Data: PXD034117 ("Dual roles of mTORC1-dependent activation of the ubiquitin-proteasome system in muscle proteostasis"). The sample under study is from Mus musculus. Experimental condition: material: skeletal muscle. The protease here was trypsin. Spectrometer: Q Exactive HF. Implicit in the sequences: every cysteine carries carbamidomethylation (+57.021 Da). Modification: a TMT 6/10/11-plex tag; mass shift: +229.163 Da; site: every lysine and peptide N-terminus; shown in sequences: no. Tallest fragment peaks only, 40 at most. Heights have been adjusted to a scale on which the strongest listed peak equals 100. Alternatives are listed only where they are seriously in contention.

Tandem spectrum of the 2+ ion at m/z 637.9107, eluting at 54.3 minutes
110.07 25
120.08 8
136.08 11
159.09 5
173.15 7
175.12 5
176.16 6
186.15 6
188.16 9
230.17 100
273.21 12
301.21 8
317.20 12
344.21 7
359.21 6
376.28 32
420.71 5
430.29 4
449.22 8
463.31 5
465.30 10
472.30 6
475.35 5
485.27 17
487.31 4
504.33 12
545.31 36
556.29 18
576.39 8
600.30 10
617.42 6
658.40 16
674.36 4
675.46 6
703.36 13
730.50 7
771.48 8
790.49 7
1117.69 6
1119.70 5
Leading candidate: SIDLIQK
Confidence: confident
Chemical formula: C52[13C]8H105N11[15N]2O16
Calculated mass: 1273.8011 Da
Share of listed intensity explained: 49%
Stretches of unproven order: none
Explained peaks:
cleaved tag: 230.17
b1: 317.20
y1: 376.28
b2: 430.29
y2-NH3: 487.31
y2: 504.33
b3: 545.31
y3: 617.42
b4: 658.40
y4: 730.50
b5: 771.48